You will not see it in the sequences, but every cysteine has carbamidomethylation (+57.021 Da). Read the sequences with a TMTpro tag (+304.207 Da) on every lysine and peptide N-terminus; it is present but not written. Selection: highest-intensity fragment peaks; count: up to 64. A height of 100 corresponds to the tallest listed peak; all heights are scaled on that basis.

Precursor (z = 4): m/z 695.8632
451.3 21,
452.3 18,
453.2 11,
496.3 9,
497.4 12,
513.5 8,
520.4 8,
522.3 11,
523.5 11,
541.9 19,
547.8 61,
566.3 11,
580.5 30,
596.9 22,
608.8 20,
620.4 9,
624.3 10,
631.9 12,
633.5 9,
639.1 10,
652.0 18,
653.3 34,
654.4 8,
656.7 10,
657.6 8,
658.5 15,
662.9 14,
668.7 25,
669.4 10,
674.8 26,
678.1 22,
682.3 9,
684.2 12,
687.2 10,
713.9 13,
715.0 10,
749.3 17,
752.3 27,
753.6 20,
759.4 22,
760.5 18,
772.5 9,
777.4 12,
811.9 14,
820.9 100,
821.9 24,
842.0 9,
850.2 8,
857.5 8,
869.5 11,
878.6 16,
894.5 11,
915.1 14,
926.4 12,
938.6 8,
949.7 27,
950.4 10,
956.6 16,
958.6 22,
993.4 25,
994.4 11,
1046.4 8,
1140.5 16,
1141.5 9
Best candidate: LLLDEHGACLSAEDSLGAQALHR [0.99]
Theoretical neutral mass: 2779.4248 Da | Precursor mass error: -0.4 ppm | Source protein: Ankyrin repeat domain-containing protein 16 (ANKRD16, Q6P6B7) | Residues: 223-245 | Observed mass: 2779.424 Da | Order not shown by the fragments: L1-D4, E5-H6, A8-L10, S11-E13, G17-A18, A20-R23
Peak labels: 752.3 y7, 678.1 y13(2+), 958.6 b15(2+), 759.4 b4, 541.9 b7(2+), 878.6 y17(2+), 915.1 b14(2+), 624.3 y5, 496.3 y4, 513.5 b6(2+) or b2-18, 850.2 y16(2+), 857.5 b13(2+)

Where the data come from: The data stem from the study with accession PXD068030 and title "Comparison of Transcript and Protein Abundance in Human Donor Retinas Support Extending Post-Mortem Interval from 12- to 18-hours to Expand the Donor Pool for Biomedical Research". The specimen is from Homo sapiens. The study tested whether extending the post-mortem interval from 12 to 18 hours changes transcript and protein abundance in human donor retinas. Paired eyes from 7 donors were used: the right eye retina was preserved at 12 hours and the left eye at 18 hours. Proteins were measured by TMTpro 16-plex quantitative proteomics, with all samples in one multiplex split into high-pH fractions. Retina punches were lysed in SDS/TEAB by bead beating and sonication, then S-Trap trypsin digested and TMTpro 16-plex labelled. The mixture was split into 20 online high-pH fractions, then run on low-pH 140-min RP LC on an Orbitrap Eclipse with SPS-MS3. Sample details: material: retina (macular punch inferior to fovea); mixed in multiplex: post-mortem interval 12 h and 18 h, 7 donors; fraction: high pH fraction 22% acetonitrile. The digestion used trypsin. Instrument and fragmentation method: Orbitrap Eclipse, CID. Fragments were measured at unit resolution, so match them within 0.5 m/z.